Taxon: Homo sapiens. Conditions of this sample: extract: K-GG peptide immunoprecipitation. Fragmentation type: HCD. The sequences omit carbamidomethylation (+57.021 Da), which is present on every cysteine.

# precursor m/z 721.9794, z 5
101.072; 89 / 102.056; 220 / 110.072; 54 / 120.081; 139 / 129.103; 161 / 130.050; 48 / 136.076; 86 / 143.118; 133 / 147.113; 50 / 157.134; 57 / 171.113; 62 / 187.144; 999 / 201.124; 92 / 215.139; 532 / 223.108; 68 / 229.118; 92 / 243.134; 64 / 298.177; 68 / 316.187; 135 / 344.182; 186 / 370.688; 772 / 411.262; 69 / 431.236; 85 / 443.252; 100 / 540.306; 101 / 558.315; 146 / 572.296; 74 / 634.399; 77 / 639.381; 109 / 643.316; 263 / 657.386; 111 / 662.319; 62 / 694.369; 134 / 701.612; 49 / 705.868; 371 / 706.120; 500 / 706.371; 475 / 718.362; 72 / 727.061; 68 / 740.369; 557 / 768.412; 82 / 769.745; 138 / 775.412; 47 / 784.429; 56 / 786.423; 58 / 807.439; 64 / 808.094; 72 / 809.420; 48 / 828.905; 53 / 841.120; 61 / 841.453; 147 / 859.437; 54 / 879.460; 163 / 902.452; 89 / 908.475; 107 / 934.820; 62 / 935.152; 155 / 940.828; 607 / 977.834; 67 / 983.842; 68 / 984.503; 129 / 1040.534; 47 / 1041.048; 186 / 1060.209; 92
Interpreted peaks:
101.072: imm. Q
102.056: imm. E
187.144: a2+
215.139: b2+
298.177: b3-H2O+
316.187: b3+
344.182: int(TLE)
411.262: b4-H2O+
443.252: int(TLEV)
540.306: b5-H2O+
558.315: b5+
639.381: b6-H2O+
657.386: b6+
768.412: b7-H2O+
769.745: y20+++
786.423: b7+
807.439: y21+++
841.120: y22+++
841.453: y22+++ isotope
879.460: y23+++
908.475: y24+++
940.828: y25+++
983.842: y26+++
Sequence: TITLEVEPSDTIEN(deam)VKAKIQDKEGIPPDQQRL [doubtful]; or TITLEVEPSDTIENVKAKIQDKEGIPPDQQRL at M+1 [doubtful]; or TITLEVEPSDTIENVKAKIQ(deam)DKEGIPPDQQRL [doubtful]; or TITLEVEPSDTIENVKAKIQDKEGIPPDQ(deam)QRL [doubtful]
Neutral mass: 3604.861 Da